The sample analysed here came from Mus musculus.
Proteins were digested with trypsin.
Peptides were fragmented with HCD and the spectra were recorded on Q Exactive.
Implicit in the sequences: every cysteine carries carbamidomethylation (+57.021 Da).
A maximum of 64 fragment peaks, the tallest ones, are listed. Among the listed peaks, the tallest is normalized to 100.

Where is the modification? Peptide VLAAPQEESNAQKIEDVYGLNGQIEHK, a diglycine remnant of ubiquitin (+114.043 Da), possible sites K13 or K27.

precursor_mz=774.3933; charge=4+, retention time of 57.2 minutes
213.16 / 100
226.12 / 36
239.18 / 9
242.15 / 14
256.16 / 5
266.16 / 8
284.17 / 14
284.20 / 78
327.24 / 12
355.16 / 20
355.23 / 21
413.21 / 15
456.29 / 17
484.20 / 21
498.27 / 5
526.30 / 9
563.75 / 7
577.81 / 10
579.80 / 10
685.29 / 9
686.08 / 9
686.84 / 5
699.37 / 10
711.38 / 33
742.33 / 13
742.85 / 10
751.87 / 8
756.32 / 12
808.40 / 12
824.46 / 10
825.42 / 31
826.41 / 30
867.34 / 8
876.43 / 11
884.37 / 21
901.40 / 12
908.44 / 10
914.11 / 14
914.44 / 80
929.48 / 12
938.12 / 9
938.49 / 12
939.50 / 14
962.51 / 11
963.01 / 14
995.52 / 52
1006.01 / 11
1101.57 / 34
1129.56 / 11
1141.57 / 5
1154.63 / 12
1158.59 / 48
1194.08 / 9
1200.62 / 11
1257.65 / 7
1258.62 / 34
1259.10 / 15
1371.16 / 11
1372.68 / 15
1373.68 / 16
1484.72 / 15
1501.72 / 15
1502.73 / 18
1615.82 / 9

What is seen for y6 at 711.38, y9 at 995.52 and y10 at 1158.59 fits K13 and does not fit K27. With the modification at K13, the peptide reads VLAAPQEESNAQK[GG]IEDVYGLNGQIEHK.

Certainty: 99%
Ion assignments: {"b2": 213.16, "b3": 284.20, "y9": 995.52, "y10": 1158.59, "internal-PQ": 226.12, "y6": 711.38, "y7": 825.42, "internal-PQEE": 484.20, "b4": 355.23, "internal-PQE": 355.16, "y13 iso1": 1502.73, "y12 iso1": 1373.68, "y3": 413.21, "y13-NH3": 1484.72, "y13": 1501.72, "y12": 1372.68, "internal-QI": 242.15, "y8 iso1": 939.50, "y2": 284.17, "y23+++": 914.11, "y8": 938.49, "y7-NH3": 808.40, "a4": 327.24, "y10++": 579.80, "y13-NH3++": 742.85, "b9-NH3": 908.44, "y4": 526.30, "y2-H2O": 266.16, "y11": 1257.65, "internal-LAA": 256.16, "y9++": 498.27, "y12++": 686.84, "y10-NH3": 1141.57}